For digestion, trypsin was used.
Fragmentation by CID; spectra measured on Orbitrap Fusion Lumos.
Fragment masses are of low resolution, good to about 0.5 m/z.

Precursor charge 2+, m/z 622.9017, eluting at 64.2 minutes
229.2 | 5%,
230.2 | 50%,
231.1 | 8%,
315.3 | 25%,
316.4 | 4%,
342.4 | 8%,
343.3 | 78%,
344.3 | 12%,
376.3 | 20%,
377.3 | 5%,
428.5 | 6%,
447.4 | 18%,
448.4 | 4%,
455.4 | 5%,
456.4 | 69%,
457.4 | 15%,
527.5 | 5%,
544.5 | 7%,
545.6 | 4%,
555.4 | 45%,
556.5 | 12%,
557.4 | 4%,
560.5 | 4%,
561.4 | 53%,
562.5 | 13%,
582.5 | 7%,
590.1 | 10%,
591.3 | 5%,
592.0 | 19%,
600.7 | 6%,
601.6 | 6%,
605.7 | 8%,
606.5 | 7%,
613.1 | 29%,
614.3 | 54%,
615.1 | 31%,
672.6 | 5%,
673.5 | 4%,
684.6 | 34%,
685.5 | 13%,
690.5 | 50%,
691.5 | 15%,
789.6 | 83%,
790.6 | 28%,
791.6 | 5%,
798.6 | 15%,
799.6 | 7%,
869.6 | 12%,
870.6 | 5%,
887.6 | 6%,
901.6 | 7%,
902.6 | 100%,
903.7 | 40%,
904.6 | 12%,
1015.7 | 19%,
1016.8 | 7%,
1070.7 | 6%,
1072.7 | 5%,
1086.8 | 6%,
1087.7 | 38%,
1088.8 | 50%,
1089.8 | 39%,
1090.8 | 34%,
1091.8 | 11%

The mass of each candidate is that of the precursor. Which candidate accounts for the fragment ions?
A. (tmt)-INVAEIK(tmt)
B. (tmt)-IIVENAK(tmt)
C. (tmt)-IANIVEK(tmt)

The answer is B, (tmt)-IIVENAK(tmt).

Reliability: 99%
Identified fragments:
* 376.3 = y1
* 447.4 = y2
* 561.4 = y3
* 690.5 = y4
* 789.6 = y5
* 902.6 = y6
* 343.3 = b1
* 456.4 = b2
* 555.4 = b3
* 684.6 = b4
* 798.6 = b5
* 869.6 = b6
* 544.5 = y3-NH3
* 672.6 = y4-H2O
* 315.3 = a1
* 428.5 = a2
* 527.5 = a3
* 614.3 = p-H2O²⁺
* 377.3 = y1 iso1
* 448.4 = y2 iso1
* 457.4 = b2 iso1
* 556.5 = b3 iso1
* 562.5 = y3 iso1
* 685.5 = b4 iso1
* 691.5 = y4 iso1
* 790.6 = y5 iso1
* 799.6 = b5 iso1
* 870.6 = b6 iso1
* 903.7 = y6 iso1